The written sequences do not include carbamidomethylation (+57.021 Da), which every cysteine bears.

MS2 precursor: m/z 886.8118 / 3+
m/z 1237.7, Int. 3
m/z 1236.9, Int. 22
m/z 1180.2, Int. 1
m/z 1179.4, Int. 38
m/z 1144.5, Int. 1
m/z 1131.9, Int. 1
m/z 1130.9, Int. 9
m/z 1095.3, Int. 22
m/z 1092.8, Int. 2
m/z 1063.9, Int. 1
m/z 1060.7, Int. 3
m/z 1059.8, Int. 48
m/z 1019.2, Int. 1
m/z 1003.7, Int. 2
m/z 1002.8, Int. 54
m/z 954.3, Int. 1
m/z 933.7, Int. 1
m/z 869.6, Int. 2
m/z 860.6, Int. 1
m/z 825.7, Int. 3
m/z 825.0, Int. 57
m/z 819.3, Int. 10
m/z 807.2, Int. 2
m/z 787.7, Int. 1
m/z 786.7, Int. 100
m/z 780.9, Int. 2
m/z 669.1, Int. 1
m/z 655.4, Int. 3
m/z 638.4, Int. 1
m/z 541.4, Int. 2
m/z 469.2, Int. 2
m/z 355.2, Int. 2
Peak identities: b7 655.4 | y23+++ 786.7 | y24+++ 825.0 | y19++ 1002.8 | y20++ 1059.8 | y21++ 1095.3 | y22++ 1130.9 | y23++ 1179.4 | y24++ 1236.9
Match: SVDPAANPYMALAAILEAGLDGIK[+8.0142]NK[+8.0142], high, 90%
Mods: a heavy SILAC label on K24 and a heavy SILAC label on K26
Molecular formula: C105[13C]12H192N26[15N]4O37S
Theoretical neutral mass: 2657.4069 Da
Intensity explained: 88%
Backbone bonds with an ion: 6 of 25
Precursor neutral mass: 2657.414 Da
Order taken from the database: S1-V2, P8-K26

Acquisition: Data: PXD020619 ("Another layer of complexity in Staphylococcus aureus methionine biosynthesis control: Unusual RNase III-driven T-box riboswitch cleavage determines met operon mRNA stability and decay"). Origin (species): Staphylococcus aureus subsp. aureus str. Newman. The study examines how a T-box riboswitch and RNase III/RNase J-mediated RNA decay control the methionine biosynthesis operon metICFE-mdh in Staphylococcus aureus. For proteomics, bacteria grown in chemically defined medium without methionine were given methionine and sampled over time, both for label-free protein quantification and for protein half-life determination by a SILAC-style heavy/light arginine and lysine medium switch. Glass-bead lysis, TCEP reduction, iodoacetamide alkylation, tryptic in-solution digest, C18 ZipTip desalting; nanoLC (20 cm C18, 180 min acetonitrile gradient) on Orbitrap Elite/Velos Pro, full scan at 60,000 resolution, top-20 CID MS/MS in ion trap. The protein sample was treated with trypsin for digestion. MS2 fragmentation method: CID. Low-resolution MS/MS; allow 0.5 m/z on fragment masses.